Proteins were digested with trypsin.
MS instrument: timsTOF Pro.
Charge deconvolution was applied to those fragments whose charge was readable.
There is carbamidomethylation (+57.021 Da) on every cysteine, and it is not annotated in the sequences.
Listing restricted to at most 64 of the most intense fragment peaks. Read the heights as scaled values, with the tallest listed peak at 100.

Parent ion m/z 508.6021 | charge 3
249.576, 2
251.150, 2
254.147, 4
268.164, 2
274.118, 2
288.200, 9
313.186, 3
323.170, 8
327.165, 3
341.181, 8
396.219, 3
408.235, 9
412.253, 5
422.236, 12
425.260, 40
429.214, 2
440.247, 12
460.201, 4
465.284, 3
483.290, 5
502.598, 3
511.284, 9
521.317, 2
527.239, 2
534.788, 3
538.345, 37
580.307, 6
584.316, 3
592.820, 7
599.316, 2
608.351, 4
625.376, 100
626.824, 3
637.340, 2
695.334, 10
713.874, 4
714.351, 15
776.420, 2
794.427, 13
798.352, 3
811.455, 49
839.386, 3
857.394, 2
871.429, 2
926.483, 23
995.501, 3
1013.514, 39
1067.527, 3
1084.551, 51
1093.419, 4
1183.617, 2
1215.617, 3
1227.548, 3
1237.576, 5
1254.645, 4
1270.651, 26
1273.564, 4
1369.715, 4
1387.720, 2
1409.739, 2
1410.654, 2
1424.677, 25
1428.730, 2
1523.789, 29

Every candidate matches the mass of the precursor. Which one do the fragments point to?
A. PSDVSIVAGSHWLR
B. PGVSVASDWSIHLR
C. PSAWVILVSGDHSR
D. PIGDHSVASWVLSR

(B)

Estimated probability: 99%
Fragment ions: 625.38: y5, 1084.55: y9, 811.46: y6, 425.26: y3, 1013.51: y8, 538.35: y4, 1523.79: precursor, 1270.65: y11, 926.48: y7, 794.43: y6-NH3, 422.24: b5-H2O, 440.25: b5, 695.33: b8-H2O, 511.28: b6, 288.20: y2, 408.24: y3-NH3, 341.18: b4, 323.17: b4-H2O, 580.31: b7-H2O, 412.25: a5, 483.29: a6, 713.87: y13 2+, 608.35: y5-NH3, 254.15: b3, 1369.72: y12, 626.82: y11-H2O 2+, 502.60: precursor-H2O 3+, 313.19: a4, 995.50: y8-H2O, 1067.53: y9-NH3, 251.15: int(IH), 1183.62: y10, 521.32: y4-NH3, 274.12: int(WS)